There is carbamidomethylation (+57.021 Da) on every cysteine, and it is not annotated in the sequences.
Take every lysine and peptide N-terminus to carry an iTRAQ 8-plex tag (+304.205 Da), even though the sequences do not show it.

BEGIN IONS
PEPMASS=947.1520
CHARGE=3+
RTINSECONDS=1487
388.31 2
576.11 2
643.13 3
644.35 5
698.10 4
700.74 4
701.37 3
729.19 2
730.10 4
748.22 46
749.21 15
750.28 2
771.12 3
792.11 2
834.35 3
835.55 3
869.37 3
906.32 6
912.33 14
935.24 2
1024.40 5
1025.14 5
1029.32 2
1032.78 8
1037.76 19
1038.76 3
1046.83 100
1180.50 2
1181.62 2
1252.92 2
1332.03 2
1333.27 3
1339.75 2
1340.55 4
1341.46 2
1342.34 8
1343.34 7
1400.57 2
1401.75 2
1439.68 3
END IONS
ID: RDSEFNSFLGTTKPPSMTES [good, 90%]
Theoretical neutral mass: 2838.4319 Da | Precursor error: +0.8 ppm | Share of listed intensity explained: 68% | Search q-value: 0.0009 | Species: Saccharomyces cerevisiae | Observed mass: 2838.434 Da | Termini: one end was not made by the enzyme | Order taken from the database: R1-E4, F5-F8, L9-K13, P14-T18
Peak identities:
  644.35 b8(2+)
  748.22 y7
  749.21 y7 M+1
  771.12 b11-H2O(2+)
  869.37 b18(3+)
  912.33 b19(3+)
  1024.40 y16(2+)
  1037.76 b13-H2O(2+)
  1046.83 b13(2+)

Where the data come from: Sample species: Saccharomyces cerevisiae. Yeast digests labelled with TMTpro following the SL-TMT protocol; analysed on Orbitrap Fusion/Fusion Lumos by real-time search SPS-MS3 or high-resolution MS2. Protease: trypsin. Fragmentation used: CID. Low-resolution MS/MS; allow 0.5 m/z on fragment masses.